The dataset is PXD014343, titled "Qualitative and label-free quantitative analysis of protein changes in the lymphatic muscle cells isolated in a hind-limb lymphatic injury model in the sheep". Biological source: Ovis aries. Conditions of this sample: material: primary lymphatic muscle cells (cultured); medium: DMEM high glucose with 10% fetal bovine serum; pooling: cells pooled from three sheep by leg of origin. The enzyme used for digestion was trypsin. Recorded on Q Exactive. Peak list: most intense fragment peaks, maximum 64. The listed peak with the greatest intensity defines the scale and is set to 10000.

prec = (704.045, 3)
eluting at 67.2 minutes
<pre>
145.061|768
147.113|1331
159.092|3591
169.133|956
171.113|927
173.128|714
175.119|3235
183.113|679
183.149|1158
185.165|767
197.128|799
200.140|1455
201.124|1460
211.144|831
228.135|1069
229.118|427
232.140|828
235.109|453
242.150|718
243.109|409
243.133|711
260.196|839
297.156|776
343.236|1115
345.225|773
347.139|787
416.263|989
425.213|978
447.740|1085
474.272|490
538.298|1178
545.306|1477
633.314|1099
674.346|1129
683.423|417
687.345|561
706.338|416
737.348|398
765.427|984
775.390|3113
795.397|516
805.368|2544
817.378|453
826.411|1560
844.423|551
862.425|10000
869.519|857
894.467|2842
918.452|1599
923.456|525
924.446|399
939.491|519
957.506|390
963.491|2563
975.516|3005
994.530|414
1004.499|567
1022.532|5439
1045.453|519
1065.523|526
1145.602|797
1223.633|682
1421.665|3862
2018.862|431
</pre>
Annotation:
175.12: y1
416.26: y3
545.31: y4
674.35: y5
775.39: y6
862.43: y7
975.52: y8
957.51: y17²⁺
197.13: b2
765.43: b7
894.47: b8
1022.53: b10
844.42: y7-H2O
169.13: a2
994.53: a10
171.11: int GI
173.13: int LS-CO
183.11: int LS-H2O
201.12: int LS
242.15: int QL
243.13: int EL
297.16: int PAQ
425.21: int PAQQ
538.30: int PAQQL
Ranked matches:
1. VPAQQLQEAGILSTEELQR	0.99
PTMs: none | Matched intensity: 52% | Bonds covered: 11 of 18 | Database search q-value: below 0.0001 | Neutral mass: 2109.113 Da